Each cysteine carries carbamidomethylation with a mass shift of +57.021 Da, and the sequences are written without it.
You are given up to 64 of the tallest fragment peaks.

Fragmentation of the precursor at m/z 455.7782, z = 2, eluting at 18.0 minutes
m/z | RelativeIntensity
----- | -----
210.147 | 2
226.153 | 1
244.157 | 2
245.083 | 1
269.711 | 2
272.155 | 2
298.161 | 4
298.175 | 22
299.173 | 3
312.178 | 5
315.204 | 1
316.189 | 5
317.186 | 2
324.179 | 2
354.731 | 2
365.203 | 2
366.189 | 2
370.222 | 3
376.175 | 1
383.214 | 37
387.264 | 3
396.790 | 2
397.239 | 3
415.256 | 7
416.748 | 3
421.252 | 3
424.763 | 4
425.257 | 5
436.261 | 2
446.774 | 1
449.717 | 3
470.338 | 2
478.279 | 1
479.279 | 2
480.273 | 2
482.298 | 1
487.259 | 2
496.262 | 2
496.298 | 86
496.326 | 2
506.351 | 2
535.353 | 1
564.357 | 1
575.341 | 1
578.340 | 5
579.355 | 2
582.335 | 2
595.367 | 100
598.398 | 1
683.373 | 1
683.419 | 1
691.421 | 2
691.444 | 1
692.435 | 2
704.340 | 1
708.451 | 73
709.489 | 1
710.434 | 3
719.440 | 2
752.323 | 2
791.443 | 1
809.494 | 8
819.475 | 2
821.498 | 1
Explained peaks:
312.18: y2
383.21: y3
496.30: y4
595.37: y5
708.45: y6
354.73: y6 2+
809.49: y7
316.19: b3
415.26: b4
365.20: y3-H2O
366.19: y3-NH3
479.28: y4-NH3
578.34: y5-NH3
691.42: y6-NH3
298.18: b3-H2O
397.24: b4-H2O
446.77: prec-H2O 2+
Interpretation: TTIVIAHR
Chance of being right: 65%
Lower-ranked matches: TTLVIAHR (prob. 30%)
Leucine and isoleucine cannot be told apart here.
Observed mass: 909.542 Da

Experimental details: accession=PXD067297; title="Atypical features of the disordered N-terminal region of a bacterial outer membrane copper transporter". The specimen is from Caulobacter vibrioides NA1000. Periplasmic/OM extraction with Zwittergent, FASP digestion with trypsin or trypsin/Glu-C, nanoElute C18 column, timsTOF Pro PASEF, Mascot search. The sample: strain: NA1000; medium: PYE. Proteolysis was carried out with trypsin. Instrument of acquisition: timsTOF Pro.